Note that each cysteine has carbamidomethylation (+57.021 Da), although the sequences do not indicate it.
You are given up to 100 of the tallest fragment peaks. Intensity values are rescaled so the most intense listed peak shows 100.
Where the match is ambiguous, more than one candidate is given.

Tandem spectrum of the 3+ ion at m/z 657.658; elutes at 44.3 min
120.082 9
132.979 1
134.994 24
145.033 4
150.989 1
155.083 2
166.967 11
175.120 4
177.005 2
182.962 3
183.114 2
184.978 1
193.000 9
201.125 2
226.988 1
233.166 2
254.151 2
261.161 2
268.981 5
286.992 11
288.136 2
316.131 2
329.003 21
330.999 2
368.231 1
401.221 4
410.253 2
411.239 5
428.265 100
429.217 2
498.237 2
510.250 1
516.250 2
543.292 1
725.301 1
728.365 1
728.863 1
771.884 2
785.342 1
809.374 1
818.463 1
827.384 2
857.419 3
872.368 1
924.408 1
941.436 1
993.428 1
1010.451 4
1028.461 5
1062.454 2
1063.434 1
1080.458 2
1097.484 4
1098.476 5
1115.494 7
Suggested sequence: [-17.0265]-QGFLSSNGQNHFKDPGVR, 90%
PTMs: cyclisation to pyroglutamate on the N-terminus; Elemental formula: C86H127N27O27; Theoretical neutral mass: 1969.9395 Da; Explained intensity: 52%; Cleavages seen: 7 of 17; Source protein: Adhesion G protein-coupled receptor E1 (ADGRE1, Q14246); Protein's organism: Homo sapiens; Precursor neutral mass: 1969.952 Da; Residues the ladder does not order: Q1-F3, S6-H11, F12-K13, P15-V17
Identified fragments: 428.27 [y4+] | 120.08 [imm F] | 411.24 [y4-NH3+] | 175.12 [y1+] | 401.22 [y7-NH3++] | 516.25 [b5+] | 233.17 [int. FL-CO] | 288.14 [a3+] | 183.11 [int. LS-H2O] | 261.16 [int. FL] | 254.15 [int. PGV] | 316.13 [b3+] | 771.88 [y14++] | 201.13 [int. LS] | 410.25 [y4-H2O+] | 498.24 [b5-H2O+] | 429.22 [b4+] | 155.08 [int. PG] | 543.29 [y5+] | 818.46 [y7+] | 728.86 [y13++ iso1] | 728.37 [y13++]

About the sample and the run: The sample is from Homo sapiens. Proteins were digested with trypsin. Frag. method: HCD.